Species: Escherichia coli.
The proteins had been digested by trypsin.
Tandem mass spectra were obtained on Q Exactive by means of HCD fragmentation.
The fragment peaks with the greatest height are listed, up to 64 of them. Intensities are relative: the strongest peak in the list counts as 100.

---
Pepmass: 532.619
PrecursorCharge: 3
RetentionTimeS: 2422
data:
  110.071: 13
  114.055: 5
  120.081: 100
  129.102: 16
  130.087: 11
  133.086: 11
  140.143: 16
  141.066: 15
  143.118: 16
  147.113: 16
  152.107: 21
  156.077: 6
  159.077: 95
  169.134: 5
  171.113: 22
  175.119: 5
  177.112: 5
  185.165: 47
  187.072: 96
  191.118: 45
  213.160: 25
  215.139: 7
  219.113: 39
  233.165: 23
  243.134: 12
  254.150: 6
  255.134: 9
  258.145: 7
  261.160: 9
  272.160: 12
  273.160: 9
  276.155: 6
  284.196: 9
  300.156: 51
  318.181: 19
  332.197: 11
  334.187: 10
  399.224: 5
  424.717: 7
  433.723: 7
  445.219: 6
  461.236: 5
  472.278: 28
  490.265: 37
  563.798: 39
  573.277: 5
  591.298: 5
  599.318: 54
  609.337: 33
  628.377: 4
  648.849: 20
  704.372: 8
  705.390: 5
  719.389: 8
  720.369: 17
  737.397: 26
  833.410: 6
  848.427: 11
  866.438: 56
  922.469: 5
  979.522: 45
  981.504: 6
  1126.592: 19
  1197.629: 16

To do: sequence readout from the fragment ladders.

With a charge of 3+, the precursor at m/z 532.619 amounts to 1594.835 Da as a neutral molecule.

From a start of water plus a proton (19.018), the y ions read from the C-terminal end:
y1 147.113: +128.095 = K
y2 276.155: +129.042 = E
y 472.278: +196.123 = a gap that could be P + V
y 609.337: +137.059 = H
y 737.397: +128.060 = Q
y 866.438: +129.041 = E
y 979.522: +113.084 = L/I
y 1126.592: +147.070 = F
y 1197.629: +71.037 = A
Going from the last y ion to the whole peptide (MH+): 398.21 = a gap that this step does not resolve

In the b series, reading runs from the N-terminus and begins at a proton (1.007):
b 187.072: +186.065 = a gap that could be W, or A + D, or E + G
b 300.156: +113.084 = L/I
b 399.224: +99.068 = V

Combined: {186.065}LVAFLEQH{196.123}EK. These steps give only the mass of each gap. Leu and Ile weigh the same, so both are written L.

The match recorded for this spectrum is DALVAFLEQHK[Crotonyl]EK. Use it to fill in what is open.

186.065: DA, 186.064 by calculation
196.123: K[Crotonyl], 196.121 by calculation
Calculated mass 1594.836 Da; observed 1594.835 Da.

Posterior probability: 0.99
Ion assignments:
mz,ion
120.08,imm(F)
187.07,b2
159.08,a2
866.44,y6
599.32,y9 2+
300.16,b3
185.17,internal LV-CO
191.12,internal AF-CO
979.52,y7
219.11,internal AF
563.80,y8 2+
490.27,y7 2+
609.34,y4
472.28,y3
737.40,y5
213.16,internal LV
233.17,internal FL-CO
171.11,internal VA
648.85,y10 2+
318.18,internal VAF
1126.59,y8
720.37,y5-NH3
129.10,y1-H2O
143.12,internal VA-CO
147.11,y1
1197.63,y9
110.07,imm(H)
272.16,a3
243.13,internal LE
130.09,y1-NH3
848.43,y6-H2O
332.20,internal AFL
334.19,internal HK[Crotonyl]
284.20,internal ALV
261.16,internal FL
719.39,y5-H2O
433.72,y6 2+
258.15,y2-H2O
424.72,y6-H2O 2+
215.14,internal LE-CO
276.16,y2
399.22,b4
705.39,y11 2+